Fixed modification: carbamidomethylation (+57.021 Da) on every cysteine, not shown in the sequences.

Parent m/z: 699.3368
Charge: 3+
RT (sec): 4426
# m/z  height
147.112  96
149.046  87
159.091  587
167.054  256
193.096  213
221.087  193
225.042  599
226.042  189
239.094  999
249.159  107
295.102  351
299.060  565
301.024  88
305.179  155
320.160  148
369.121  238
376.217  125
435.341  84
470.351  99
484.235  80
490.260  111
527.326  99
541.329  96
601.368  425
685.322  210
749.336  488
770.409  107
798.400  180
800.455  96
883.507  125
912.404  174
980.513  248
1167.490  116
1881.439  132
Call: GDRVQEILSWYGSDNAGTK
Confidence: fairly confident
Elemental formula: C90H138N26O32
Monoisotopic mass: 2094.9970 Da
Error: -4.0 ppm
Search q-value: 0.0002
Source protein: fructose-bisphosphate aldolase (fbaB, A0A0K2GFX6)
Residues: 2-20
Organism: Nitrospira moscoviensis
Neutral mass: 2094.989 Da
Interpreted peaks:
immonium W: 159.091
y8: 749.336
b9-H2O: 980.513
b6: 685.322
b7: 798.400
y9: 912.404
y3: 305.179
y4: 376.217
y11-H2O: 1167.490
y5: 490.260
a7: 770.409
y1: 147.112

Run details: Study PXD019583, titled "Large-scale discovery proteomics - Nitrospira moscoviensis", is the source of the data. The sample was sourced from Nitrospira moscoviensis. Recorded for this sample: run type: fraction series; strain: M-1; genome: NZ_CP011801.1; material: cells; medium: NOB mineral salts medium with nitrite; setting: membrane bioreactor, steady state; extract: soluble protein fraction, high pH reversed-phase fractionated; fraction: high pH fraction 5. Digested with trypsin. The instrument in this experiment was Q Exactive.